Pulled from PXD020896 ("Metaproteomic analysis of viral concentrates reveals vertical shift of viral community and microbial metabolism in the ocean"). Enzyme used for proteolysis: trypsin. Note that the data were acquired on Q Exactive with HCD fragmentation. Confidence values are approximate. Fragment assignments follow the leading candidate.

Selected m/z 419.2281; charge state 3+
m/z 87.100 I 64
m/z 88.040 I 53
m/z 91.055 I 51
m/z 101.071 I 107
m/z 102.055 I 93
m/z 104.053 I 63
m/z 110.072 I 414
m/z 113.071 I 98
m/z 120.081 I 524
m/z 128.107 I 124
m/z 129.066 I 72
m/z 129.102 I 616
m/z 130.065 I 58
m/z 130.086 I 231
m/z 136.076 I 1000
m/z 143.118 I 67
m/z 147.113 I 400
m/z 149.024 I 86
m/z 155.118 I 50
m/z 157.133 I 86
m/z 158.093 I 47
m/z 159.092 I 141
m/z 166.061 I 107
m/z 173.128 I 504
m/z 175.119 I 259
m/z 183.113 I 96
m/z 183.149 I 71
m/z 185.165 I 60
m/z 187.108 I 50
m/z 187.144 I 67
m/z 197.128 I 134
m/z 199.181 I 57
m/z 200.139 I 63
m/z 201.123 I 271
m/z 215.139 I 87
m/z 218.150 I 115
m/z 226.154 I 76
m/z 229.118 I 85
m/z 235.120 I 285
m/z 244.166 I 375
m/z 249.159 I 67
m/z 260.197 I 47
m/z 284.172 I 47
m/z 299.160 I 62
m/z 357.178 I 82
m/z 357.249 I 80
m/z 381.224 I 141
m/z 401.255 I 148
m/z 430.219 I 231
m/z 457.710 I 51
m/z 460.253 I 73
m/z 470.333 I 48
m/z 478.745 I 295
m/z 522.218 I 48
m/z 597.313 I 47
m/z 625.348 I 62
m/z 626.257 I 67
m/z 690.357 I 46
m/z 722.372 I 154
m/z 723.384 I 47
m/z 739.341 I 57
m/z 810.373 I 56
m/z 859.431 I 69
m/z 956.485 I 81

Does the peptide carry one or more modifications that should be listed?
No, nothing to report.

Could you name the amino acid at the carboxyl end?
K (lysine).

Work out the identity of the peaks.
immonium D = 88.040, immonium E = 102.055, immonium H = 110.072, immonium F = 120.081, y1-H2O = 129.102, y1-NH3 = 130.086, y1 = 147.113, a2 = 173.128, b2-H2O = 183.113, y2-H2O = 200.139, b2 = 201.123, y2 = 218.150, y7^2 = 430.219, y8^2 = 478.745, int. PHEDF = 626.257, y6 = 722.372, int. PHEDFL = 739.341, y7 = 859.431, y8 = 956.485

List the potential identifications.
VTVPHEDFLAK
Probability correct: 99%

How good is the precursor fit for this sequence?
Calculated m/z 419.2276 implies an error of +1.3 ppm.

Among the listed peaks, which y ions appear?
y1, y2, y6, y7 and y8.